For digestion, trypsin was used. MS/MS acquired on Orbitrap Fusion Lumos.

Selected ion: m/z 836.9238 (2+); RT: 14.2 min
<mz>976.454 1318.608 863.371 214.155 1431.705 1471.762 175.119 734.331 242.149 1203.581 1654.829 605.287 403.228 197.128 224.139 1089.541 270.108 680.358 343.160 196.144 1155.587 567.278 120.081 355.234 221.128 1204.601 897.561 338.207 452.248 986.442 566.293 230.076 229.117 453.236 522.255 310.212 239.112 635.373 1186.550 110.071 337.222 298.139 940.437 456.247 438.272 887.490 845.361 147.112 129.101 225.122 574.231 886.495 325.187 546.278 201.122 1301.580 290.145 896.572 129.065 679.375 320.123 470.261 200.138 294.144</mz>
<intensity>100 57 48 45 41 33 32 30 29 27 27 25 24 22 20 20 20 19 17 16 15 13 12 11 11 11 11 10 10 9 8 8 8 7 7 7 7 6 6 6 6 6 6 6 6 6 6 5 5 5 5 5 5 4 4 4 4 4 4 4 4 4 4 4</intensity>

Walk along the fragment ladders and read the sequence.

A precursor at m/z 836.9238 with charge 2+ means a neutral mass of 1671.833 Da.

y ladder, starting at 19.018 for water plus a proton, read from the C-terminus:
y1 175.119: +156.101 = R
y2 290.145: +115.026 = D
y3 403.228: +113.083 = L/I
y5 605.287: +202.059 = a gap that could be A + M, or D + S
y6 734.331: +129.044 = E
y7 863.371: +129.040 = E
y8 976.454: +113.083 = L/I
y9 1089.541: +113.087 = L/I
y10 1203.581: +114.040 = N
y11 1318.608: +115.027 = D
y12 1431.705: +113.097 = L/I
MH+ - last y ion: 241.14 = a gap that could be L/I + Q

b ions in order from the N-terminus, measured from a proton (1.007):
b2 242.149: +241.142 = a gap that could be L/I + Q
b3 355.234: +113.085 = L/I
b4 470.261: +115.027 = D
b ion 1155.587: +685.326 = unidentified residues

The complement of y 605.287 lies 87.03 from b 1155.587: S
The complement of y 403.228 lies 115.03 from b 1155.587: D

So far the sequence reads [241.142]LDNLLEESDLDR, with masses in place of the unread parts. L = Leu or Ile.

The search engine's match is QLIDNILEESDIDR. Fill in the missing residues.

241.142 = QL (calculated 241.143)
The whole peptide comes to 1671.832 Da, against 1671.833 measured.

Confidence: very high
Marked peaks: 976.454 is y8; 1318.608 is y11; 863.371 is y7; 214.155 is a2; 1431.705 is y12; 175.119 is y1; 734.331 is y6; 242.149 is b2; 1203.581 is y10; 605.287 is y5; 403.228 is y3; 224.139 is b2-H2O; 1089.541 is y9; 680.358 is b6-NH3; 343.160 is internal-IDN; 1155.587 is b10; 567.278 is b5-NH3; 355.234 is b3; 338.207 is b3-NH3; 452.248 is b4-H2O; 566.293 is b5-H2O; 230.076 is internal-DN; 229.117 is internal-ID; 453.236 is b4-NH3; 1186.550 is y10-NH3; 337.222 is b3-H2O; 456.247 is internal-LIDN; 845.361 is y7-H2O; 225.122 is b2-NH3; 201.122 is internal-ID-CO; 1301.580 is y11-NH3; 290.145 is y2; 679.375 is b6-H2O; 470.261 is b4